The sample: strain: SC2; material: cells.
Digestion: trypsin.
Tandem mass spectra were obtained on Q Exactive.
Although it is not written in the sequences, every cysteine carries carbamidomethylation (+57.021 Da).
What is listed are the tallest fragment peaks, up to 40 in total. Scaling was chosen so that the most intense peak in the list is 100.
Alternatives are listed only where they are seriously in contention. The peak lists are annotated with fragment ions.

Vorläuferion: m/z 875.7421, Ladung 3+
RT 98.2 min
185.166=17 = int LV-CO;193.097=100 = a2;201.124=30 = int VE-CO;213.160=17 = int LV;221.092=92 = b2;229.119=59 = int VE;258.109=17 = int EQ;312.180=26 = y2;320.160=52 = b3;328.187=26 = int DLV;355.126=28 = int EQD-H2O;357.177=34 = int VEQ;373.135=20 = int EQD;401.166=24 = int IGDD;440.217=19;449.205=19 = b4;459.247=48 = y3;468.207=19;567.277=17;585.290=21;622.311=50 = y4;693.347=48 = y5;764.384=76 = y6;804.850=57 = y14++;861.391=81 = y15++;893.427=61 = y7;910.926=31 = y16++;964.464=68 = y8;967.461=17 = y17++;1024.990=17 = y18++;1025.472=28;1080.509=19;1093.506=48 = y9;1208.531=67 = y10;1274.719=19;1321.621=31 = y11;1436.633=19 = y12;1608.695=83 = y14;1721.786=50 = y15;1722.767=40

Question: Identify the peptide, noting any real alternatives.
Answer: GYVEQDLVIGDDLDEAEAAYFHR - 99%

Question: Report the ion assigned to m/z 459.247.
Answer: Peak m/z 459.247 -> y3: the last 3 residues (FHR), charge 1+.

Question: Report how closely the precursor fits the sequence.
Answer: That is an error of +0.5 ppm, since the calculated m/z is 875.7416.

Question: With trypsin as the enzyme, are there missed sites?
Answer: No missed sites.

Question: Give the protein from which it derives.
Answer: DUF2628 domain-containing protein (F7D13_13755, A0ABX6EKY4, Methylocystis rosea), residues 101 to 123.